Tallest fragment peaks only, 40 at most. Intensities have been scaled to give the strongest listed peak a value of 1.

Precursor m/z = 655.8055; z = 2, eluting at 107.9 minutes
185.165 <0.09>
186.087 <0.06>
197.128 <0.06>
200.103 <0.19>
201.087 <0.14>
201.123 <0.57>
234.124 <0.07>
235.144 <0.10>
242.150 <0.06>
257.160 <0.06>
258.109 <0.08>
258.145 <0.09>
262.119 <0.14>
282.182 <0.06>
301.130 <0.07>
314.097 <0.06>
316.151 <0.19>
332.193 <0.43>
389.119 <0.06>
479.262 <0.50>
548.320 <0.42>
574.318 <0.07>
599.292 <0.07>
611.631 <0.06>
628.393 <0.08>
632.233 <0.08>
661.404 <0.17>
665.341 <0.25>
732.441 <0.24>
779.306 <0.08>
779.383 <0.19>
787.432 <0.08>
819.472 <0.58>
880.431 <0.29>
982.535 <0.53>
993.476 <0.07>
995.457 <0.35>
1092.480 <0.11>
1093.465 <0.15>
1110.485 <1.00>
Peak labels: int GQ 186.087 | b2 201.123 | y2-H2O 257.160 | y2-NH3 258.145 | int NW 301.130 | b3 316.151 | y3 332.193 | y4 479.262 | y5 665.341 | y6 779.383 | y7 880.431 | y8 995.457 | y9-H2O 1092.480 | y9-NH3 1093.465 | y9 1110.485
Best match: SLDDTNWFGQK
Certainty: 99%
Modified residues: none | Molecular formula: C58H83N15O20 | Calculated mass: 1309.5939 Da | Matched intensity: 54% | Backbone bonds with an ion: 7 of 10 | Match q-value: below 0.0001 | Protein match: Calcineurin-like phosphoesterase domain-containing protein (CT0725, Q8KEG4) | Location: 312-322

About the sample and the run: Biological source: Chlorobaculum tepidum TLS. Protease for the digest: trypsin. Ion dissociation was performed by HCD.